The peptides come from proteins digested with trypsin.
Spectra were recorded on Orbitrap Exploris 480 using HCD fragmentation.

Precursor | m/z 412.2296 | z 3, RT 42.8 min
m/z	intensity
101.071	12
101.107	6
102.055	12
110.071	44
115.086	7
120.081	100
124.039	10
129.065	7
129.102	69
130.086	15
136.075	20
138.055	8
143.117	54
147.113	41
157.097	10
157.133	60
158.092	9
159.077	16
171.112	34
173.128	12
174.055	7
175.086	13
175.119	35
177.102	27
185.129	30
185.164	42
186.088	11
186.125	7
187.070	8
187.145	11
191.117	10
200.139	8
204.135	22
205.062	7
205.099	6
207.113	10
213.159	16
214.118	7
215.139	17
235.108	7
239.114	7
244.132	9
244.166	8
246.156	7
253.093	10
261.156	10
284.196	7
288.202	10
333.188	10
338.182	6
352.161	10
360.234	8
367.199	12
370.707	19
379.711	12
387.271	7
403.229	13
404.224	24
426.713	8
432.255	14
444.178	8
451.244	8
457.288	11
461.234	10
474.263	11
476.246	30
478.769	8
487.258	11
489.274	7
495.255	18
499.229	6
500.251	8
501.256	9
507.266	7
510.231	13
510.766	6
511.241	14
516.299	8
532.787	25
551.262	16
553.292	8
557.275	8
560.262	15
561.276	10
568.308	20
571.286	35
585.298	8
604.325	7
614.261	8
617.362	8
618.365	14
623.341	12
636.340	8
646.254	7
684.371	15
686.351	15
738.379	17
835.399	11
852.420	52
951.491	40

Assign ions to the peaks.
y_1 +K: 147.113
y_2 +G: 204.135
y_3 +Y: 367.199
y_5 +GA: 495.255
y_7 +DK: 738.379
y_8 +N: 852.420
y_8 2+: 426.713
y_9 +V: 951.491
y_9 2+: 476.246
y_10 2+ +I: 532.787
y_11 2+ +A: 568.308
b_2 +VA: 171.112
b_3 +I: 284.196
y_1-H2O: 129.102
y_1-NH3: 130.086
y_2-H2O: 186.125
y_8-NH3: 835.399
a_2: 143.117
immonium K: 101.107
immonium Y: 136.075

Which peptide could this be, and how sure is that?
1. VAIVNDKGAYGK, probability 0.99

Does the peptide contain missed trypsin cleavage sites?
n = 1; after K7.

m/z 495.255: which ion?
The peak at m/z 495.255 belongs to y_5, i.e. the last 5 residues (GAYGK), charge 1+.

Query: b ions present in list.
b2 and b3.